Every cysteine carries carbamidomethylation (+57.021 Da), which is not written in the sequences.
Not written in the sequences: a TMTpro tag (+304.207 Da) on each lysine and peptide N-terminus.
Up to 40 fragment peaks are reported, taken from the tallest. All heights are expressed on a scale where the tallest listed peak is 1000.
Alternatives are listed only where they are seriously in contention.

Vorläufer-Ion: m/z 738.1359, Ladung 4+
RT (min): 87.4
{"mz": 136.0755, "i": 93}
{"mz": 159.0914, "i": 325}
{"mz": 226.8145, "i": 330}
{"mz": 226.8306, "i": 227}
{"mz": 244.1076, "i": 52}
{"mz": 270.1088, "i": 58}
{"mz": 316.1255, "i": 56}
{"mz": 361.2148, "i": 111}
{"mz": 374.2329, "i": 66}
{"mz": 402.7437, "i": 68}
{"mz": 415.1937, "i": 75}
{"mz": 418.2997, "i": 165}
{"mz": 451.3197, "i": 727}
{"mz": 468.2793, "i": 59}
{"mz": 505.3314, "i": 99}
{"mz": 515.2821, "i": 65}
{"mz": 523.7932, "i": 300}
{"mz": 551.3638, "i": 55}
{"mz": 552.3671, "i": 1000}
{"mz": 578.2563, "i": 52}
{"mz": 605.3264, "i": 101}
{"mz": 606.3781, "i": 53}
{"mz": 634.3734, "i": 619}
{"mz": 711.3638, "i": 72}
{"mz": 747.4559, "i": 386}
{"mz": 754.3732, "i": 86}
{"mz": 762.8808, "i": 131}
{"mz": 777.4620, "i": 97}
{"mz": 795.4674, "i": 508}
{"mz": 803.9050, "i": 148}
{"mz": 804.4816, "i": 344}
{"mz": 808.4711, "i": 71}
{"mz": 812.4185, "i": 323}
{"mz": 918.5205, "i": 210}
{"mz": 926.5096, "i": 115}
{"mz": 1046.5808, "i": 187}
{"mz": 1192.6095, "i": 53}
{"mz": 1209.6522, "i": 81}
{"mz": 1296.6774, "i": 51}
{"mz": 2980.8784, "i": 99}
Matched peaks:
- 136.08: imm. Y
- 159.09: imm. W
- 244.11: int GW
- 316.13: int SNN
- 361.21: y3-NH3^2+
- 415.19: int SNNV
- 418.30: b1
- 451.32: y1
- 505.33: b2
- 552.37: y2
- 606.38: a3
- 634.37: b3
- 747.46: b4
- 777.46: y4-H2O
- 795.47: y4
- 804.48: b5
- 918.52: b6
- 926.51: y5
- 1046.58: b7
- 1192.61: b8-NH3
- 1209.65: b8
- 1296.68: b9
Sequence: LSELGNQYSNNVLDATMGWTK (0.99)
Chemical formula: C117[13C]14H207N29[15N]4O41S; Calculated monoisotopic mass: 2948.5199 Da; Precursor error: -1.8 ppm; Bonds covered: 13 of 20; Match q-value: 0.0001; Measured neutral mass: 2948.514 Da; Residues whose order the peaks leave open: N10-T16, G18-W19

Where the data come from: Enzyme: trypsin. Recorded on Orbitrap Fusion Lumos.